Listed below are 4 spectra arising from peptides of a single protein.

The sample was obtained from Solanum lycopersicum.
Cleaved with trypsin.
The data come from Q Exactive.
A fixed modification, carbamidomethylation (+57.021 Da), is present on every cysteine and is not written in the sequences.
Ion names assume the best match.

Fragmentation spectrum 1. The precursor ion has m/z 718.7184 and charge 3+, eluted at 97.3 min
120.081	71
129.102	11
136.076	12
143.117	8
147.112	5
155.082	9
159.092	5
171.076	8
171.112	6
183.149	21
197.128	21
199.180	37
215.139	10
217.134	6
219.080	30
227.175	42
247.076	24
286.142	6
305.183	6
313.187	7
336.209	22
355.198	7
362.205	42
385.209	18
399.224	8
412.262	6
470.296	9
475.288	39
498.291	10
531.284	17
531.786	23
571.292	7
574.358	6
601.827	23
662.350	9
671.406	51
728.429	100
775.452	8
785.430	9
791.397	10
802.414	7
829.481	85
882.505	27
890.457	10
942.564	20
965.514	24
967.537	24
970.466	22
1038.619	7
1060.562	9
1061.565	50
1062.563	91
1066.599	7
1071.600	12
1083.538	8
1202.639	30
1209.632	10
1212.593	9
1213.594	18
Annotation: 129.10 = y1-H2O+ | 143.12 = a2+ | 147.11 = y1+ | 159.09 = immonium W | 171.11 = b2+ | 286.14 = internal-GID | 305.18 = y3+ | 336.21 = y7++ | 355.20 = internal-TGPV | 362.21 = y4+ | 385.21 = internal-GIDV | 399.22 = b4+ | 470.30 = a5+ | 475.29 = y5+ | 498.29 = b5+ | 574.36 = y6+ | 671.41 = y7+ | 728.43 = y8+ | 829.48 = y9+ | 942.56 = y10+ | 970.47 = b9+ | 1071.60 = y11+ | 1083.54 = b10+ | 1212.59 = b11+
Candidate sequences: {"IGIDVWNDGIEITGPVIGSAK": 0.99}

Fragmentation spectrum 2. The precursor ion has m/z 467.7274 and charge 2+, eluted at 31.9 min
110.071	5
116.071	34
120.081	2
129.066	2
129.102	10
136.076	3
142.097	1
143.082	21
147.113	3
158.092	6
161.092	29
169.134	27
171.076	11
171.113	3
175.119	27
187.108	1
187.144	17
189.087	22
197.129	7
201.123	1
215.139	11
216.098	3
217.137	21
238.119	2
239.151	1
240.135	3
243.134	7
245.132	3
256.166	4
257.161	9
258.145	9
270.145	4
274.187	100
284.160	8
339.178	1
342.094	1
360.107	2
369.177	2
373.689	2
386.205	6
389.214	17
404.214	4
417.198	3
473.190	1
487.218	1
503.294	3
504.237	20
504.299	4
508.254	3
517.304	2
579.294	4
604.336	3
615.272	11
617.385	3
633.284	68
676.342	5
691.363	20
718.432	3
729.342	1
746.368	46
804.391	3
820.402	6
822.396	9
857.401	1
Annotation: 158.09 = y1-NH3+ | 161.09 = a2+ | 171.08 = b2-H2O+ | 175.12 = y1+ | 187.14 = internal-TI-CO | 189.09 = b2+ | 197.13 = internal-TI-H2O | 215.14 = internal-TI | 243.13 = internal-IE | 257.16 = y2-NH3+ | 274.19 = y2+ | 284.16 = b3-H2O+ | 342.09 = internal-EDD-H2O | 360.11 = internal-EDD | 373.69 = y6++ | 389.21 = y3+ | 473.19 = internal-IEDD | 487.22 = y4-NH3+ | 504.24 = y4+ | 615.27 = y5-H2O+ | 633.28 = y5+ | 729.34 = y6-NH3+ | 746.37 = y6+
Candidate sequences: {"STIEDDVR": 0.99}

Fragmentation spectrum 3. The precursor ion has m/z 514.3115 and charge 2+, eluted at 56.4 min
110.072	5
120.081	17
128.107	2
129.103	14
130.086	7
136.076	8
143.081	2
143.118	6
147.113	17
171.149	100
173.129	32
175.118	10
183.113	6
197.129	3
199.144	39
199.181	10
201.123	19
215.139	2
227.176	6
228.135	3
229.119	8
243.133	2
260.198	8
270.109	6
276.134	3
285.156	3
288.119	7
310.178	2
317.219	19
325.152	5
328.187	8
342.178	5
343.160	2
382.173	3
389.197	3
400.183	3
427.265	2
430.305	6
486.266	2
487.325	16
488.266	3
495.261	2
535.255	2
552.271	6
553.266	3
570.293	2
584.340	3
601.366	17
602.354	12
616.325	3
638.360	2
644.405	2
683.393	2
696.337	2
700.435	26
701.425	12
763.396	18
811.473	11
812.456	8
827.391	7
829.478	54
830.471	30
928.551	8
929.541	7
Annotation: 129.10 = y1-H2O+ | 130.09 = y1-NH3+ | 147.11 = y1+ | 171.15 = a2+ | 199.14 = b2+ | 201.12 = internal-VE-CO | 228.14 = internal-GLG | 229.12 = internal-VE | 260.20 = y2+ | 285.16 = internal-NGL | 310.18 = b3-H2O+ | 317.22 = y3+ | 325.15 = internal-EVN-H2O | 328.19 = b3+ | 342.18 = internal-NGLG | 343.16 = internal-EVN | 400.18 = internal-EVNG | 430.31 = y4+ | 487.33 = y5+ | 584.34 = y6-NH3+ | 601.37 = y6+ | 700.44 = y7+ | 811.47 = y8-H2O+ | 812.46 = y8-NH3+ | 829.48 = y8+ | 928.55 = y9+
Candidate sequences: {"VVEVNGLGIK": 0.99}

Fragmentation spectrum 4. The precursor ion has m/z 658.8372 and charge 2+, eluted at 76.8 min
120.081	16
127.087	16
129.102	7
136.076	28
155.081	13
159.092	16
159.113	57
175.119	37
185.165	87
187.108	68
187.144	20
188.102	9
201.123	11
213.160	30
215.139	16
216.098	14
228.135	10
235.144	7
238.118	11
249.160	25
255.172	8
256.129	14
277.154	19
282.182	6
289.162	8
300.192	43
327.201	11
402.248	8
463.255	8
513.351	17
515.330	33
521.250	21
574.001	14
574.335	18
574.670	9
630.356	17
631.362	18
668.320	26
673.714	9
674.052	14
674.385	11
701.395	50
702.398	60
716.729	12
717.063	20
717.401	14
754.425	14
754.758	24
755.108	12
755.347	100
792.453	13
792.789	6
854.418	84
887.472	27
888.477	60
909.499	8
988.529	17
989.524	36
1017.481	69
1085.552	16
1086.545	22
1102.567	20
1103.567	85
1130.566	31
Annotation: 120.08 = immonium F | 136.08 = immonium Y | 159.11 = a2+ | 175.12 = y1+ | 187.11 = b2+ | 282.18 = b3-H2O+ | 300.19 = b3+ | 463.26 = b4+ | 521.25 = y5+ | 668.32 = y6+ | 755.35 = y7+ | 854.42 = y8+ | 1017.48 = y9+ | 1130.57 = y10+
Candidate sequences: {"SVLYVSFGSMAR": 0.99}
Looks chimeric with: VINTWADIINR/2 at m/z 657.86, with 213.16 = b2+ | 289.16 = y2+ | 327.20 = b3+ | 402.25 = y3+ | 515.33 = y4+ | 630.36 = y5+ | 701.40 = y6+ | 887.47 = y7+ | 1102.57 = y9+

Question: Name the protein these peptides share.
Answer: Glycosyltransferase (GAME1, A0A3Q7H9C9).

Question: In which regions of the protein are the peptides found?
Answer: STIEDDVR (50-57), SVLYVSFGSMAR (283-294), VVEVNGLGIK (395-404), IGIDVWNDGIEITGPVIGSAK (405-425).

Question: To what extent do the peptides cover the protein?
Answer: 11% coverage, from 51 of 483 residues.